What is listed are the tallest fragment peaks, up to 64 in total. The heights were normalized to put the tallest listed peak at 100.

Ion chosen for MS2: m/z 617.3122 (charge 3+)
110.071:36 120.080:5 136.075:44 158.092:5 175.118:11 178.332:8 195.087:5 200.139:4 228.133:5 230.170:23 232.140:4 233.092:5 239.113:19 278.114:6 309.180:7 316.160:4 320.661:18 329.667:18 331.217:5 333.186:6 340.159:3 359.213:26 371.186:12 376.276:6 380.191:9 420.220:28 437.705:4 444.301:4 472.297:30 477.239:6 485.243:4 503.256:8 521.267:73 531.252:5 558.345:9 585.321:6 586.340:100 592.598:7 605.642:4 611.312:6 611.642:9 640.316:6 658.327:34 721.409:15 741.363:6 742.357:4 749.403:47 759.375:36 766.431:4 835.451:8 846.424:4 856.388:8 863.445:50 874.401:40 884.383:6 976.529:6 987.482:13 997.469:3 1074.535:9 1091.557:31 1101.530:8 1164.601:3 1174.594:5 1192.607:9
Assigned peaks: 175.118 -> y1 +R, 232.140 -> y2 +G, 333.186 -> y3 +T, 420.220 -> y4 +S, 521.267 -> y5 +T, 658.327 -> y6 +H, 329.667 -> y6++, 759.375 -> y7 +T, 380.191 -> y7++, 874.401 -> y8 +D, 437.705 -> y8++, 987.482 -> y9 +L, 1101.530 -> y10 +N, 359.213 -> b1 +[TMT6plex]-E, 472.297 -> b2 +L, 586.340 -> b3 +N, 749.403 -> b4 +Y, 863.445 -> b5 +N, 976.529 -> b6 +L, 1091.557 -> b7 +D, 1192.607 -> b8 +T, 158.092 -> y1-NH3, 316.160 -> y3-NH3, 503.256 -> y5-H2O, 640.316 -> y6-H2O, 320.661 -> y6-H2O++, 741.363 -> y7-H2O, 371.186 -> y7-H2O++, 856.388 -> y8-H2O, 485.243 -> y9-H2O++, 846.424 -> b5-NH3, 1074.535 -> b7-NH3, 1174.594 -> b8-H2O, 331.217 -> a1, 444.301 -> a2, 558.345 -> a3, 721.409 -> a4, 835.451 -> a5, 611.312 -> precursor-H2O+++, 611.642 -> precursor-NH3+++, 200.139 -> internal LN-CO, 228.133 -> internal LN, 239.113 -> internal TH, 278.114 -> internal NY, 340.159 -> internal THT, 110.071 -> imm(H), 136.075 -> imm(Y), 230.170 -> tag ion
ID: [TMT6plex]-ELNYNLDTHTSTGR (very strong)
PTMs: a TMT 6/10/11-plex tag on the N-terminus | Elemental formula: C75[13C]4H125N22[15N]O28 | Error: -1.1 ppm | Share of listed intensity explained: 91% | Protein: Protein diaphanous homolog 3 (DIAPH3, Q9NSV4) | Location: 1135-1148 | Organism: Homo sapiens | Precursor neutral mass: 1848.915 Da

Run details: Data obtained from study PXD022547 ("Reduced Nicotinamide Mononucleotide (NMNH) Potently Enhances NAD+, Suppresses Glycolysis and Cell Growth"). The sample was sourced from Homo sapiens. The sample: material: cultured cells. Proteolysis: trypsin. The measurements used Orbitrap Fusion Lumos as the mass spectrometer and HCD for fragmentation.